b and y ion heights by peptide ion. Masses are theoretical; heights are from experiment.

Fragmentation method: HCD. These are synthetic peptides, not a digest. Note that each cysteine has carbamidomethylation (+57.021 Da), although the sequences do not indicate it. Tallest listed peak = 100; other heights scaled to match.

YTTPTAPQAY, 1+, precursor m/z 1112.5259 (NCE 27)
(182.081 1) = y1; (253.118 1) = y2; (265.118 1) = b2; (366.166 1) = b3; (381.177 3) = y3;
(463.219 1) = b4; (478.230 100) = y4; (549.267 14) = y5; (564.266 1) = b5; (635.304 9) = b6;
(650.314 1) = y6; (732.356 1) = b7; (747.367 31) = y7; (848.415 7) = y8; (860.415 2) = b8;
(931.452 4) = b9; (949.463 1) = y9

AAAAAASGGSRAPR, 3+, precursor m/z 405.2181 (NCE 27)
(143.081 23) = b2; (175.119 1) = y1; (214.119 14) = b3; (272.172 1) = y2; (285.156 5) = b4;
(343.209 1) = y3; (350.696 2) = y7^2+; (356.193 2) = b5; (394.212 8) = y8^2+; (429.731 27) = y9^2+;
(465.249 67) = y10^2+; (500.768 64) = y11^2+; (536.286 100) = y12^2+; (571.805 12) = y13^2+

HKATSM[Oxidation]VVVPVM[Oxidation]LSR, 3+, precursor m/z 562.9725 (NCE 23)
(175.119 1) = y1; (262.151 1) = y2; (266.161 1) = b2; (336.660 5) = b6^2+; (337.198 1) = b3;
(359.699 42) = y6^2+; (375.235 1) = y3; (386.195 40) = b7^2+; (409.234 15) = y7^2+; (435.729 100) = b8^2+;
(438.246 1) = b4; (458.768 1) = y8^2+; (485.263 50) = b9^2+; (508.302 1) = y9^2+; (522.270 2) = y4;
(525.278 1) = b5; (533.789 1) = b10^2+; (583.324 1) = b11^2+; (621.339 2) = y5; (656.841 1) = b12^2+;
(672.313 2) = b6; (713.383 1) = b13^2+; (718.392 79) = y6; (756.899 1) = b14^2+; (771.382 6) = b7;
(775.426 1) = y14^2+; (817.460 23) = y7; (870.450 9) = b8; (916.528 6) = y8; (969.519 8) = b9;
(1015.597 1) = y9